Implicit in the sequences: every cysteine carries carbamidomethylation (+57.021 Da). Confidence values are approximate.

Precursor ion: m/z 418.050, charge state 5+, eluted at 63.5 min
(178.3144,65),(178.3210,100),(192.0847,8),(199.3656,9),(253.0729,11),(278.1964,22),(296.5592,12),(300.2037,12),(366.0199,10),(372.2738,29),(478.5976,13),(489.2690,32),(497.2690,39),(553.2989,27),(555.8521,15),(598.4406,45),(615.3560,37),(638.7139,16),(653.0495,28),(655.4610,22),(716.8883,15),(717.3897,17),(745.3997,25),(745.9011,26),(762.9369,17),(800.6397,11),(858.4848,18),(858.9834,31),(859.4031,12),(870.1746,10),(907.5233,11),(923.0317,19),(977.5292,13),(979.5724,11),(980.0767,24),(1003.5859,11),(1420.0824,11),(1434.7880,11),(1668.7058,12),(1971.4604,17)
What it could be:
  VVLHPNYHQVDIGLIKLK: highly likely
Elemental formula: C98H160N26O24
Calculated monoisotopic mass: 2085.2099 Da
Share of listed intensity explained: 50%
Backbone bonds with an ion: 8 of 17
Protein match: Haptoglobin-related protein (HPR, P00739)
Protein positions: 178-195
Protein's organism: Homo sapiens
Observed mass: 2085.214 Da
Stretches of unproven order: V1-P5, N6-H8, V10-I12
Assigned peaks:
372.2738  z3
489.2690  c8 2+
497.2690  c13 3+
553.2989  c9 2+
555.8521  z10 2+
598.4406  z5
615.3560  c16 3+
653.0495  c17 3+
655.4610  z6
716.8883  c12 2+
717.3897  c12 2+ iso1
745.3997  c13 2+
745.9011  c13 2+ iso1
762.9369  z13 2+
858.4848  c15 2+
858.9834  c15 2+ iso1
977.5292  c8

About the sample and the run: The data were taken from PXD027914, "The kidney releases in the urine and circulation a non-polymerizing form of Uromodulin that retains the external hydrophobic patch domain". Source organism: Homo sapiens. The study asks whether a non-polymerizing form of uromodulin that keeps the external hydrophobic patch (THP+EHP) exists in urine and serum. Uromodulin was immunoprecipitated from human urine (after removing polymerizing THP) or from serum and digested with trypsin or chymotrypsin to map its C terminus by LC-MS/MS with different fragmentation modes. Conditions of this sample: method: Orbitrap Fusion Lumos, trypsin digest, EThcD. enzyme=trypsin. Fragmentation mode: EThcD.